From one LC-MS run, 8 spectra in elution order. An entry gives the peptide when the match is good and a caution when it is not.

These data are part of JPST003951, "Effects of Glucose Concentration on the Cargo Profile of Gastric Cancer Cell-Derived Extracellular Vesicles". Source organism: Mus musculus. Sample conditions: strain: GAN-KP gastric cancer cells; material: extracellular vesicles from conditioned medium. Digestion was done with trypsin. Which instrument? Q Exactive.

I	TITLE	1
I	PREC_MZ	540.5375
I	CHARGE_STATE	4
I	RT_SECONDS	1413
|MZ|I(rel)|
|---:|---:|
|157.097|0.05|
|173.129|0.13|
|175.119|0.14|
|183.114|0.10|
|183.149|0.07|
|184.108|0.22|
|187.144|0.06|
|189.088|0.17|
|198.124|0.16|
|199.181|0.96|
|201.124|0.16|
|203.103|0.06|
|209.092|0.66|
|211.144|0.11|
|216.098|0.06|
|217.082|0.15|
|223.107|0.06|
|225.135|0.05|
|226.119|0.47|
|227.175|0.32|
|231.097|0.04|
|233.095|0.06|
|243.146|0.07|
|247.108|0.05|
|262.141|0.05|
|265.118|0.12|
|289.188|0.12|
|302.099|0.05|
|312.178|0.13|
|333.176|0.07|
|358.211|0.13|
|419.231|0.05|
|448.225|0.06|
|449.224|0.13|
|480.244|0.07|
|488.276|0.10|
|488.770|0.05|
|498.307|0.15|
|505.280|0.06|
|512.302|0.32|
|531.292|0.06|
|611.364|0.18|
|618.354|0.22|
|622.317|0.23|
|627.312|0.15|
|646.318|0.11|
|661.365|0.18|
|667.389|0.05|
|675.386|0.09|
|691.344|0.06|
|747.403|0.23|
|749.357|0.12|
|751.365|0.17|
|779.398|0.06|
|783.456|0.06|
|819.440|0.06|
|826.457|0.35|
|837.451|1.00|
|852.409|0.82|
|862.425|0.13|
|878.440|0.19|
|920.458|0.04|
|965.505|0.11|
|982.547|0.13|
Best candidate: KQQLYVSSNEGVSQVSLHR (90%)
Chemical formula: C92H151N29O31 | Error: +3.6 ppm | Bond coverage: 8 of 18
Labelled peaks:
175.119  y1
184.108  b3-H2O^2
312.178  y2
498.307  b4
512.302  y4
611.364  y5
661.365  b5
691.344  y13-H2O^2
826.457  y7
965.505  y9-NH3
982.547  y9

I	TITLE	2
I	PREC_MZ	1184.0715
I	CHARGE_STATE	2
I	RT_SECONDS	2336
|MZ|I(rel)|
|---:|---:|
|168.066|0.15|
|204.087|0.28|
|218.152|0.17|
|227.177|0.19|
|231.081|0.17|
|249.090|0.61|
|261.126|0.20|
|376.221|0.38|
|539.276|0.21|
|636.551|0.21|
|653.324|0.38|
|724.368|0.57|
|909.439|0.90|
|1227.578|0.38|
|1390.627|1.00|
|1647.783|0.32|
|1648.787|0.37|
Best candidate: ILM(ox)TSSASGIYGNFGQANYSAAK (90%)
Chemical formula: C103H159N27O35S | Error: +3.0 ppm | Bond coverage: 10 of 22
Labelled peaks:
218.152  y2
227.177  b2
231.081  int M(ox)T-H2O
249.090  int M(ox)T
261.126  int LM(ox)
376.221  y4
539.276  y5
653.324  y6
724.368  y7
909.439  y9
1227.578  y12
1390.627  y13
1647.783  y16
1648.787  y16 isotope

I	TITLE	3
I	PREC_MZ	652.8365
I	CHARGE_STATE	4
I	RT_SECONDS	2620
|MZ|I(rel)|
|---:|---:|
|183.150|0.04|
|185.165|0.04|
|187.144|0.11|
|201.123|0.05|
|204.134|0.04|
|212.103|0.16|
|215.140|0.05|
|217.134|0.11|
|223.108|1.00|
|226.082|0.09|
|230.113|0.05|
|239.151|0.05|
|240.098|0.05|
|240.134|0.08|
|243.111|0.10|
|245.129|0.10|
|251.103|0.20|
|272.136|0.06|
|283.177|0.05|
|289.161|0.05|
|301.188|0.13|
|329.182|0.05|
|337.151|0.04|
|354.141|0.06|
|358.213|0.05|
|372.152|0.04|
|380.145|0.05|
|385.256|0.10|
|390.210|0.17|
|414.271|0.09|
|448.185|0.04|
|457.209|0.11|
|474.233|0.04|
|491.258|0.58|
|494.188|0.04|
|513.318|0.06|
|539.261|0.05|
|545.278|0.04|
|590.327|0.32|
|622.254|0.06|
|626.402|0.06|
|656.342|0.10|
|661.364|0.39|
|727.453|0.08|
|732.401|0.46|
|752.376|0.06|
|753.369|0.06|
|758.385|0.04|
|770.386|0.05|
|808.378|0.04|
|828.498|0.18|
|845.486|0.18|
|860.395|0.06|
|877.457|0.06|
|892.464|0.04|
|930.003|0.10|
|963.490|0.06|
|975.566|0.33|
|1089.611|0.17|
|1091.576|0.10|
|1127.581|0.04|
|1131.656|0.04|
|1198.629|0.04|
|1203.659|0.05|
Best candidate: SYENQKPPFDAKNPFLAAVTTNR (99%)
Chemical formula: C117H178N32O36 | Error: +3.3 ppm | Bond coverage: 14 of 22
Labelled peaks:
201.123  int VT
212.103  int NP
217.134  int PF-CO
223.108  a2
243.111  int NQ
245.129  int PF
251.103  b2
272.136  y2-NH3
289.161  y2
354.141  int ENQ-H2O
358.213  int PFL
372.152  int ENQ
380.145  b3
390.210  y3
457.209  int PPFD
474.233  y4-NH3
491.258  y4
494.188  b4
590.327  y5
622.254  b5
656.342  int PPFDAK
661.364  y6
732.401  y7
845.486  y8
930.003  y17^2
1089.611  y10
1203.659  y11

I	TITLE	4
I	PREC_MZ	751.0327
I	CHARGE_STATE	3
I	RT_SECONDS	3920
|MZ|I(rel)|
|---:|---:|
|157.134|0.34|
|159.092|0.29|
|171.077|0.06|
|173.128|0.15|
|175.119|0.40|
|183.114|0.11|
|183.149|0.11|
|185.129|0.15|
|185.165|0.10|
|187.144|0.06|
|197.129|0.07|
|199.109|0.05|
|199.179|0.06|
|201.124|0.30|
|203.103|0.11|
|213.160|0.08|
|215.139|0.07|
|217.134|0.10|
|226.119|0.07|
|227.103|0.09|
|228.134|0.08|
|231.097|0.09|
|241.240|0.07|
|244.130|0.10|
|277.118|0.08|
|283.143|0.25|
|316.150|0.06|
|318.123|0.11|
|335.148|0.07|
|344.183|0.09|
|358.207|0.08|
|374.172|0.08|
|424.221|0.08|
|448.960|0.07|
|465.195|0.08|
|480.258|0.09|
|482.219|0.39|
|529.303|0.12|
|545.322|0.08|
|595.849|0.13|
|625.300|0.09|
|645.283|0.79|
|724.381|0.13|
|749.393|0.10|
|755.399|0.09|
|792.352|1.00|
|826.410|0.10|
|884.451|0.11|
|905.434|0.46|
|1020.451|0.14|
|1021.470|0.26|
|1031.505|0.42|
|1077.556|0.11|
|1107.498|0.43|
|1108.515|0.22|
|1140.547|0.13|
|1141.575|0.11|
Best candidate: ALDKTPEFELSDIFYFC(cam)R (99%)
Chemical formula: C104H151N23O31S | Error: +4.2 ppm | Bond coverage: 12 of 17
Labelled peaks:
157.134  a2
173.128  int LS-CO
175.119  y1
183.114  int LS-H2O
185.129  b2
199.109  int TP
201.124  int LS
227.103  int PE
244.130  int DK
277.118  int EF
316.150  int LSD
318.123  y2-NH3
335.148  y2
374.172  int PEF
424.221  int IFY
465.195  y3-NH3
482.219  y3
529.303  b5
645.283  y4
755.399  b7
792.352  y5
884.451  b8-H2O
905.434  y6
1020.451  y7
1031.505  b9
1107.498  y8

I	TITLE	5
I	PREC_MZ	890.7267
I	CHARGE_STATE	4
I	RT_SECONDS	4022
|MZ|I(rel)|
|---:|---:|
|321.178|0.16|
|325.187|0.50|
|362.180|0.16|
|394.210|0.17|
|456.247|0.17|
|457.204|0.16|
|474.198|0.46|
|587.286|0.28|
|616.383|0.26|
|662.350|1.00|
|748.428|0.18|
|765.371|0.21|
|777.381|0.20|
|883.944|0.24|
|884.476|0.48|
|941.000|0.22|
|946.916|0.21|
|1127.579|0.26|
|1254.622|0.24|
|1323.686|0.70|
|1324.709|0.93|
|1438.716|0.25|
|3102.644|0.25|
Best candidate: AAMEALVVEVSKQPNIISQLDPVNEHMLNTIR (90%)
Chemical formula: C154H259N43O49S2 | Error: +6.7 ppm | Bond coverage: 9 of 31
Labelled peaks:
325.187  int PNI
474.198  b5
587.286  b6
616.383  y5
662.350  y11^2
883.944  y15^2
884.476  y7
941.000  b18^2
1127.579  y9
1323.686  y11
1438.716  y12

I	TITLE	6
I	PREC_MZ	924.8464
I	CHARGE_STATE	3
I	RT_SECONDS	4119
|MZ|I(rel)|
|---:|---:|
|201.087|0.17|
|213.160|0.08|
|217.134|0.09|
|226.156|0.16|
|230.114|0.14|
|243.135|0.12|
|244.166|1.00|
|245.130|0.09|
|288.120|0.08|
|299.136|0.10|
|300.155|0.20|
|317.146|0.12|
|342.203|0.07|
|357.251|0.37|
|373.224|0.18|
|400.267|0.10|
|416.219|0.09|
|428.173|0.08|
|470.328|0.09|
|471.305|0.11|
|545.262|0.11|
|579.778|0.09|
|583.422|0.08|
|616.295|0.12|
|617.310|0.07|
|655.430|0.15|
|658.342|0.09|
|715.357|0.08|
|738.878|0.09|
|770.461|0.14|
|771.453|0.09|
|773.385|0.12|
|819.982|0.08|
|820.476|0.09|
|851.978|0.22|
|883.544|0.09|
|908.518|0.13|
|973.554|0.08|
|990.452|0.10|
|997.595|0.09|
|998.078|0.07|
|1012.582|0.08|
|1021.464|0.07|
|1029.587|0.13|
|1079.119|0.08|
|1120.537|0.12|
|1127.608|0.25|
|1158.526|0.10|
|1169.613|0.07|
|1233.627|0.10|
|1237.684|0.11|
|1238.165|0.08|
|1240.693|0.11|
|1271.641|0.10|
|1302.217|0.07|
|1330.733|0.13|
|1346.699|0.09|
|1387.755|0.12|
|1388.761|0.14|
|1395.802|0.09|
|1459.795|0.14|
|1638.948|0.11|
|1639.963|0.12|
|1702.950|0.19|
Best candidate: VAESTQVLELPFKGDDITM(ox)VLILPK (90%)
Chemical formula: C126H210N28O39S | Error: +5.2 ppm | Bond coverage: 9 of 24
Labelled peaks:
226.156  y2-H2O
244.166  y2
288.120  int AES
299.136  int STQ-H2O
300.155  b3
317.146  int STQ
342.203  int VLE
357.251  y3
373.224  int PFK
583.422  y5
616.295  b6
715.357  b7
819.982  y15-CH4SO^2
820.476  y15-CH4SO^2 isotope
851.978  y15^2
908.518  y16^2
1029.587  y18^2
1079.119  y19^2
1330.733  y12
1638.948  y15-CH4SO
1639.963  y15-CH4SO isotope
1702.950  y15

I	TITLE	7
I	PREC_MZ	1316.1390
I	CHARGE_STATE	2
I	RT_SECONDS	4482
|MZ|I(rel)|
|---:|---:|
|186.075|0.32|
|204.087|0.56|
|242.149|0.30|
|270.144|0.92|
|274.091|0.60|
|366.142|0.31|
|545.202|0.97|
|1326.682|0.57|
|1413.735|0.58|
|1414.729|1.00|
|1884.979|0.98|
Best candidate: (ac)-AGVC(cam)DMAPNFLSPSEDQALGLALGR (60%)
Labelled peaks:
242.149  a3
270.144  b3
545.202  b5
1326.682  y13
1413.735  y14
1884.979  y18

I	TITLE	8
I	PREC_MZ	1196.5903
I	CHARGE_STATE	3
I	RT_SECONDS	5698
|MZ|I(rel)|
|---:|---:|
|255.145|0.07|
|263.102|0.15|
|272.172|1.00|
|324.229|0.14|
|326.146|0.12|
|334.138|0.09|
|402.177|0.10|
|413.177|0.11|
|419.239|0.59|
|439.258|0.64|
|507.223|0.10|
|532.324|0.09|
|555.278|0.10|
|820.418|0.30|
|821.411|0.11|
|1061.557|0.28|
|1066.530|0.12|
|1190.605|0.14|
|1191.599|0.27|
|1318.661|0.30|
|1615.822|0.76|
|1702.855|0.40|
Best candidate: DFFPLLDFAYMPNNSLSPSLQEQLC(cam)QLFPR (90%)
Chemical formula: C165H243N39O47S2 | Error: +6.3 ppm | Bond coverage: 12 of 29
Labelled peaks:
255.145  y2-NH3
263.102  b2
272.172  y2
324.229  int PLL
326.146  int PNN
334.138  int DFA
413.177  int PNNS
419.239  y3
439.258  int PLLD
507.223  b4
532.324  y4
555.278  int PSLQE
820.418  y6
1061.557  y8
1066.530  b9
1190.605  y9
1318.661  y10
1615.822  y13
1702.855  y14